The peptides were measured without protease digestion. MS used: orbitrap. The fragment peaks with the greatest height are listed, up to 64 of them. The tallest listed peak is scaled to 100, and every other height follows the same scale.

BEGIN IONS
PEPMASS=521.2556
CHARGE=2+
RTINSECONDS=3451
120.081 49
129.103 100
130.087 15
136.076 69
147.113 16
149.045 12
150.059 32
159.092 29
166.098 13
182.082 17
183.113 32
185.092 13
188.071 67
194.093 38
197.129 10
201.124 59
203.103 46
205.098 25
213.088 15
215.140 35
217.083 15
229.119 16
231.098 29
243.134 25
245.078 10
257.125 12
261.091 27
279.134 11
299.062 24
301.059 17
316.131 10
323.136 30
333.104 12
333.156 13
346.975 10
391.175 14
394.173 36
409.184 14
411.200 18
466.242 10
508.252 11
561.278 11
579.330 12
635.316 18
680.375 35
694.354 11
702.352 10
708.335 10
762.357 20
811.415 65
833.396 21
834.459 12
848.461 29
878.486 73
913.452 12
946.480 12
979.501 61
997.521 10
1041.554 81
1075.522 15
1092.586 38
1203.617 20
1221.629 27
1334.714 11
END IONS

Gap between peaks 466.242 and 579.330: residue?
The gap equals 113.088 and corresponds to leucine or isoleucine (L/I), which has a residue mass of 113.084.

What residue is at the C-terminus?
Y = tyrosine.

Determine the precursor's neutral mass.
The neutral mass is 1040.497 Da, from (m/z − 1.00728) × 2.

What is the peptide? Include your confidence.
TEMTLQRY
Posterior probability: 99%

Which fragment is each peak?
136.076: imm Y; 182.082: y1; 203.103: a2; 213.088: b2-18; 231.098: b2; 466.242: y3; 579.330: y4; 680.375: y5; 811.415: y6